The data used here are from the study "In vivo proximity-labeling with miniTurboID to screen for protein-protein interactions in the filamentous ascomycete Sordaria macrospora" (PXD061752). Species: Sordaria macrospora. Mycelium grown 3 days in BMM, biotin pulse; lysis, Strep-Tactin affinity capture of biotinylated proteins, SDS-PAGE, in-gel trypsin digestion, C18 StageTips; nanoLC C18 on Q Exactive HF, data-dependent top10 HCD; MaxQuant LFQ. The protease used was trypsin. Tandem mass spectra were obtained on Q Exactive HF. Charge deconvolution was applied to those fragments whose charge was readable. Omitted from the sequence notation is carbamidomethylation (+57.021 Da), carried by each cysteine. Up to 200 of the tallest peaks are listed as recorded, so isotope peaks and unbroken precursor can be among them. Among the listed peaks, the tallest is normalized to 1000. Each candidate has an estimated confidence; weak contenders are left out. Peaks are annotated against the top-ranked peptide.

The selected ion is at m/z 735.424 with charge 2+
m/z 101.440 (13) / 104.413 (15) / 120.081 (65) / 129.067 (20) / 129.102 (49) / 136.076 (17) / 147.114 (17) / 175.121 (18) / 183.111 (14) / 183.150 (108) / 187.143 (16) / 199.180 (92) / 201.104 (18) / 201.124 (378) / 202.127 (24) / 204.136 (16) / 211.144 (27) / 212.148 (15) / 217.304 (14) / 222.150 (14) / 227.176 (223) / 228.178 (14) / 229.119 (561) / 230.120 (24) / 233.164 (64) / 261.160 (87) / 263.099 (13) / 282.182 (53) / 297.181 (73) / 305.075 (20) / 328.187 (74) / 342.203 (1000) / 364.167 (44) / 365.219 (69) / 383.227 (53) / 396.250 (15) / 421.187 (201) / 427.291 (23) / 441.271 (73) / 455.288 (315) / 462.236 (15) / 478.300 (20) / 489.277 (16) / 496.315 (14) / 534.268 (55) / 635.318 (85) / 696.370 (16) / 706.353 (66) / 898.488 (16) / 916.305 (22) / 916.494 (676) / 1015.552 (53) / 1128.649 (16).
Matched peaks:
mz,ion
147.11,y1
204.14,y2
364.17,y3
421.19,y4
534.27,y5
635.32,y6
706.35,y7
916.49,y9
1015.55,y10
1128.65,y11
229.12,b2
342.20,b3
455.29,b4
129.10,y1-H2O
898.49,y9-H2O
201.12,a2
427.29,a4
183.15,internal-PI-CO
199.18,internal-II-CO
211.14,internal-PI
227.18,internal-II
282.18,internal-PIA
383.23,internal-PIAT
496.32,internal-PIATI
202.13,a2 isotope
228.18,internal-II isotope
230.12,b2 isotope
Possible peptides:
1. DIILVPIATIGCGK, probability 0.99
Chemical formula: C66H116N16O19S
Monoisotopic mass: 1468.8323 Da
Backbone bonds with an ion: 11 of 13
From protein: tRNA ligase (SMACR_07337, A0A8S8ZJL0)
Position in protein: 544-557
Organism: Sordaria macrospora
Residues whose order the peaks leave open: D1-I2, P6-I7